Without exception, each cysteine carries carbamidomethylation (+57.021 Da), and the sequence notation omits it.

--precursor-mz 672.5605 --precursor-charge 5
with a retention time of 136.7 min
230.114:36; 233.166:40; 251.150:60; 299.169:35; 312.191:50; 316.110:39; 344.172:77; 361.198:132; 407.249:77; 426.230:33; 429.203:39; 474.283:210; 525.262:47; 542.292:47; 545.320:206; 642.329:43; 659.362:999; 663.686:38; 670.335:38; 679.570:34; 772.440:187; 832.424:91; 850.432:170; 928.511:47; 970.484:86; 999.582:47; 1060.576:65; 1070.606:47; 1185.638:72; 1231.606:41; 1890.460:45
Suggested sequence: LHRPNMTPLTNTQLEEGLKDANLLNALWR
Probability correct: 0.90
Mods: none
Formula: C147H240N44O44S
Theoretical neutral mass: 3357.7616 Da
Mass error: +1.3 ppm
Matched intensity: 82%
Source protein: Ribosomal protein L11, putative (LtaPh_2722900, A0A640KJI4)
Protein positions: 242-270
Peak identities:
230.114 → internal TQ
251.150 → b2
299.169 → internal ANL
312.191 → internal TPL
344.172 → y2-NH3
361.198 → y2
407.249 → b3
474.283 → y3
545.320 → y4
642.329 → y5-NH3
659.362 → y5
772.440 → y6
832.424 → b7-H2O
850.432 → b7
999.582 → y8
1060.576 → b9
1070.606 → y9
1185.638 → y10

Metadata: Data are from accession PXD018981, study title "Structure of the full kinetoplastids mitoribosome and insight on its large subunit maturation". Species in the dataset: Leishmania tarentolae and Trypanosoma cruzi cruzi. Proteolysis was carried out with trypsin. Instrument: Q Exactive (fragmentation by HCD).